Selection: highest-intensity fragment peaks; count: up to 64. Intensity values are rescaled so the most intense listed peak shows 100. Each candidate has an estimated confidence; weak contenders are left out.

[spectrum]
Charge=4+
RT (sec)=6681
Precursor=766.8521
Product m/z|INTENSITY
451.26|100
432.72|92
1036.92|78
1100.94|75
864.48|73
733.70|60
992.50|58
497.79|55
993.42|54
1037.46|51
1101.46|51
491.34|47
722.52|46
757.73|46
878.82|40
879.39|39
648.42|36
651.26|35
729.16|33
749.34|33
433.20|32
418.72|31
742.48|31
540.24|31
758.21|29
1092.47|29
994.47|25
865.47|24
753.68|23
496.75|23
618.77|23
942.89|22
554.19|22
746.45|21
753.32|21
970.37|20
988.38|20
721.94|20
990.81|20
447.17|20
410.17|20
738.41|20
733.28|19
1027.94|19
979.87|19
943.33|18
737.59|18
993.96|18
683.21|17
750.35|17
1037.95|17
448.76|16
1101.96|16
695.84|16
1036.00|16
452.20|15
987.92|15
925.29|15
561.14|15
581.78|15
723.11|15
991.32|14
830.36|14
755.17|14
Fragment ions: 451.26 y1+, 746.45 y3+, 447.17 y4++, 994.47 y5+, 497.79 y5++, 618.77 y7++, 878.82 y11++, 942.89 y12++, 1036.92 y14++, 1100.94 y15++, 491.34 b1+, 651.26 b2+, 864.48 b4+, 992.50 b5+, 1036.00 b14++, 648.42 y3-H3PO4+, 742.48 parent-H3PO4++++, 452.20 y1+ isotope, 865.47 b4+ isotope
Assignment: [TMTpro]-WC[Carbamidomethyl]NVQSTQDEFEELTM[Oxidation]S[Phospho]QK[TMTpro] (prob. 95%)
Mods: a TMTpro tag on the N-terminus, carbamidomethylation on C2, oxidation on M16, phosphorylation on S17 and a TMTpro tag on K19 | Formula: C115[13C]14H201N28[15N]4O47PS2 | Share of listed intensity explained: 40% | Protein: Deoxycytidine kinase (DCK, P27707) | Position in protein: 58-76

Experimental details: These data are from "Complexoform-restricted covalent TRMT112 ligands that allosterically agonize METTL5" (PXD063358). In terms of species, the sample is from Homo sapiens. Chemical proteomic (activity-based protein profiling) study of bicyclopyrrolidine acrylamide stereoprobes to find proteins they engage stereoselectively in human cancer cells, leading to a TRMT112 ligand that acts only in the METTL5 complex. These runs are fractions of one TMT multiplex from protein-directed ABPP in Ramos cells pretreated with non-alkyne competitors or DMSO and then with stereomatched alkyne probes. Experimental condition: strain: Ramos; material: cells; extract: streptavidin enrichment of probe-labelled proteins (protein-directed ABPP); method: TMT multiplex, MS3, Orbitrap; multiplexed conditions: DMSO or competitors FWG-1A, FWG-1B, FWG-2A, FWG-2B (50 µM, 3 h) followed by alkyne probes FWG-3A, FWG-3B, FWG-4A, FWG-4B (10 µM, 1 h); fraction: 05. Enzyme used for proteolysis: trypsin. The technique used to fragment the peptides was CID. Low-resolution MS/MS; allow 0.5 m/z on fragment masses.